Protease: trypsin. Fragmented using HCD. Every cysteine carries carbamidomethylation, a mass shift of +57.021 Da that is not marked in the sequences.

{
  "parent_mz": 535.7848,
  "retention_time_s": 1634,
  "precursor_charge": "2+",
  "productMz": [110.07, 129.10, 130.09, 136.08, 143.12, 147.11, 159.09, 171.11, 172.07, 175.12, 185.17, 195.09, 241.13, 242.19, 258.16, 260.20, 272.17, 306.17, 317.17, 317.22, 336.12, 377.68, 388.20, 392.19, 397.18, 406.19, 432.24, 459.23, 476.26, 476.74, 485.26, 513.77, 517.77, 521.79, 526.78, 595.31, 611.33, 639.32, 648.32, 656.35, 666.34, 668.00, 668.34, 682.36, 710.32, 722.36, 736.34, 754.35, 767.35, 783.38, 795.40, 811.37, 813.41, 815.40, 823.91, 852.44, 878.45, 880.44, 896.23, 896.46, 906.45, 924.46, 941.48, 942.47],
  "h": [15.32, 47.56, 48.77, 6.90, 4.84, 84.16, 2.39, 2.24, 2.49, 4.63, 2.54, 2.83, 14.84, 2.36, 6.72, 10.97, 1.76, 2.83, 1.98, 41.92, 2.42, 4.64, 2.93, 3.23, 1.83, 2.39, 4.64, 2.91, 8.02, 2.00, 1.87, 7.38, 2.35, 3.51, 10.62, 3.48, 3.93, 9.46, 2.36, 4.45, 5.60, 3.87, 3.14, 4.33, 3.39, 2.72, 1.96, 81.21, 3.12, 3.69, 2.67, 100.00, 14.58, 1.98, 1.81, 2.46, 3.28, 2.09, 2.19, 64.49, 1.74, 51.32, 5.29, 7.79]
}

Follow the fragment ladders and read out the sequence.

Converting the precursor at m/z 535.7848 (2+) to neutral mass gives 1069.555 Da.

y ions: C-terminus first, starting mass water plus a proton (19.018):
y1 147.11: +128.09 = K
y2 260.20: +113.09 = L/I
y3 317.22: +57.02 = G
y4 432.24: +115.02 = D
y5 595.31: +163.07 = Y
y6 666.34: +71.03 = A
y7 813.41: +147.07 = F
Subtracting the last y ion from MH+: 257.15 = possibly E + K, or R + T

The b-ion series, read from the N-terminus, with a start of 1.007 (one proton):
b2 258.16: +257.15 = possibly E + K, or R + T
b4 476.26: +218.10 = possibly A + F
b5 639.32: +163.06 = Y
b6 754.35: +115.03 = D
b7 811.37: +57.02 = G
b8 924.46: +113.09 = L/I
From the last b ion to the whole peptide (MH+, less water): 128.09 = K

Reading, N- to C-terminus: {257.15}FAYDGLK (unresolved stretches are given as masses). Read L as L or I.

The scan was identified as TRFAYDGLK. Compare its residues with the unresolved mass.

The gap of 257.15 is TR, calculated 257.149.
The whole peptide comes to 1069.556 Da, against 1069.555 measured.

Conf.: near certain
Annotation:
- y1-18, 129.10
- y1-17, 130.09
- Y immonium, 136.08
- internal GL-28, 143.12
- y1, 147.11
- internal GL, 171.11
- b2-17, 241.13
- y2-18, 242.19
- b2, 258.16
- y2, 260.20
- y3, 317.22
- internal YDG, 336.12
- b6^2, 377.68
- b3-17, 388.20
- b7-18^2, 397.18
- b7^2, 406.19
- y4, 432.24
- b4-17, 459.23
- b4, 476.26
- y8^2, 485.26
- precursor-18^2, 526.78
- y5, 595.31
- a5, 611.33
- b5, 639.32
- y6, 666.34
- b6-18, 736.34
- b6, 754.35
- a7, 783.38
- y7-18, 795.40
- b7, 811.37
- y7, 813.41
- a8, 896.46
- b8-18, 906.45
- b8, 924.46